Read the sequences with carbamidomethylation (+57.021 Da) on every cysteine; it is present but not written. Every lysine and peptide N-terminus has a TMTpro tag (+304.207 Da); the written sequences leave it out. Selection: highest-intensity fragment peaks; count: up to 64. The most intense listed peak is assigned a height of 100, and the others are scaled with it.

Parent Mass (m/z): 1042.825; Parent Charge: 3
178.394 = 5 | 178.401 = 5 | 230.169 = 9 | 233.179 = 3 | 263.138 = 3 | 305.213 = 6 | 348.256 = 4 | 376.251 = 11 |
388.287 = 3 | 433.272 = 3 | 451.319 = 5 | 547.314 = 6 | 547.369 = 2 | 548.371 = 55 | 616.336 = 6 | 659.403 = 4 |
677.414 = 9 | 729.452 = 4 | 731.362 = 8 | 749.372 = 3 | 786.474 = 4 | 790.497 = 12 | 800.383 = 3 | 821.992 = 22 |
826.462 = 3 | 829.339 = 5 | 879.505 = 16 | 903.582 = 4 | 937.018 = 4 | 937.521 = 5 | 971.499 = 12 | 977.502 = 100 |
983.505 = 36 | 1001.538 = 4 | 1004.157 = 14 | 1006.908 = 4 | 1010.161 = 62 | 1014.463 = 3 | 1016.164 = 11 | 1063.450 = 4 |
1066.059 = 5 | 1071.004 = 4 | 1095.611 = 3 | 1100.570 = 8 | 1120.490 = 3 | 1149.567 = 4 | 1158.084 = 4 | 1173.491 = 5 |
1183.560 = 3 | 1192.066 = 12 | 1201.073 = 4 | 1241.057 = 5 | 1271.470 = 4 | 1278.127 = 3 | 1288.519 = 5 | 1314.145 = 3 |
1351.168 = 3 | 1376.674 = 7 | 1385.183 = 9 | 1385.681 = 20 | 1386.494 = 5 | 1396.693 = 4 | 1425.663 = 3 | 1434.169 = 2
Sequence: AGNS[Phospho]DS[Phospho]EEDDANGRVELILEPK
How sure: 0.99
Modifications: phosphorylation on S4 and phosphorylation on S6
Monoisotopic mass: 3125.4452 Da
Fragment ions: 1010.161: prec-H3PO4+++, 548.371: y2+, 821.992: y12++, 879.505: y13++, 790.497: y4+, 376.251: b1+, 677.414: y3+, 1100.570: y17-H3PO4++, 731.362: b5-H3PO4+, 616.336: b4-H3PO4+, 305.213: intact tag, 547.314: b3+, 829.339: b5+, 937.521: y14++ M+1, 1241.057: b20-H3PO4++, 1386.494: b10-H3PO4+, 451.319: y1+, 1066.059: y16++, 729.452: y10++, 937.018: y14++, 786.474: y11++, 1063.450: b17-H3PO4++, 348.256: a1+, 659.403: y3-H2O+, 1006.908: b16-H3PO4++, 1271.470: b9-H3PO4+, 1001.538: y15++, 903.582: y5+, 1158.084: y18-H3PO4++, 1149.567: y17++, 433.272: b2+

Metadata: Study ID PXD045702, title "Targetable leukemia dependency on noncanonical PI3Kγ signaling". Origin (species): Homo sapiens. Conditions of this sample: extract: phosphopeptide enrichment (Fe-NTA). Enzyme used for proteolysis: trypsin. Tandem mass spectra were obtained on Orbitrap Fusion Lumos by means of HCD fragmentation.